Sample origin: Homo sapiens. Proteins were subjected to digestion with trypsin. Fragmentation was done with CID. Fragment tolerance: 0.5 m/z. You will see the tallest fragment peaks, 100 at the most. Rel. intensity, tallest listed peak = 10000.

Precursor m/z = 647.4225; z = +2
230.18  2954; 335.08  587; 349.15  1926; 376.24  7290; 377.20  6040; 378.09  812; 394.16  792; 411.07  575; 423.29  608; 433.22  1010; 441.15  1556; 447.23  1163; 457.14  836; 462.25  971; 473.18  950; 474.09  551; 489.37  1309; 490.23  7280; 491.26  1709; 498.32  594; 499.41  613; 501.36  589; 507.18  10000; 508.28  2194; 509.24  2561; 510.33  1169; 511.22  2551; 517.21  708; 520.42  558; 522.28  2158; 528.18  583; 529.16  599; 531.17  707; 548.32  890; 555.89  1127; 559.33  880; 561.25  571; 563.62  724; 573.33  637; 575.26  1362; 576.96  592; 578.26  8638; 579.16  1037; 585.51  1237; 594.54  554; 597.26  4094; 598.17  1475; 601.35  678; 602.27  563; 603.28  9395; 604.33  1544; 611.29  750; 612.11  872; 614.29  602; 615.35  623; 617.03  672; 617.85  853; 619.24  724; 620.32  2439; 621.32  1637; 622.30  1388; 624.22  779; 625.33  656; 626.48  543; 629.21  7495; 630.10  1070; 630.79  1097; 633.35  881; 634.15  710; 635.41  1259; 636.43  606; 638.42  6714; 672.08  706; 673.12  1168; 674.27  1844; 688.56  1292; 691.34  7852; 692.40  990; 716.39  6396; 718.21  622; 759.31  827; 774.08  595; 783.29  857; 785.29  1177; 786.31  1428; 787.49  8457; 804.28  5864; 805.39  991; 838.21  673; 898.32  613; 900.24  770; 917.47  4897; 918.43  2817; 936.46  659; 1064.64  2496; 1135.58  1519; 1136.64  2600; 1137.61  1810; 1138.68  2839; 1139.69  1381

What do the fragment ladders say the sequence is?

With m/z 647.4225 and charge 2+, the precursor has a neutral mass of 1292.830 Da.

We read the y series from the C-terminus, starting from water plus a proton (19.018):
y1 376.24: +357.22 = K(+229.16)
y2 507.18: +130.94 = M
y3 578.26: +71.08 = A
y4 691.34: +113.08 = L/I
y5 804.28: +112.94 = L/I
y6 917.47: +113.19 = L/I
Last y -> MH+ (whole peptide): 376.37 = F with the terminal +229.16

Here is the b series, read from the N-terminus and starting from a proton (1.007):
b2 490.23: +489.22 = a gap consistent with E + M, or F + L/I, or L/I + M(+15.99), or P + Y, after taking off the terminal +229.16
b3 603.28: +113.05 = L/I
b4 716.39: +113.11 = L/I
b5 787.49: +71.10 = A
Gap between the last b ion and the whole peptide (MH+, less water): 488.34 = a gap consistent with K(+229.16) + M

Match = (tmt)-FLLLAMK(tmt), mass (calc.) = 1292.830 Da. The masses do not tell L from I, so that choice is not read from the ladders.

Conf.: 99%
Labelled peaks: 376.24 y1, 507.18 y2, 578.26 y3, 691.34 y4, 804.28 y5, 917.47 y6, 490.23 b2, 603.28 b3, 716.39 b4, 787.49 b5, 561.25 y3-NH3, 674.27 y4-NH3, 349.15 a1, 462.25 a2, 575.26 a3, 638.42 parent-H2O²⁺, 491.26 b2+i, 508.28 y2+i, 579.16 y3+i, 604.33 b3+i, 692.40 y4+i, 805.39 y5+i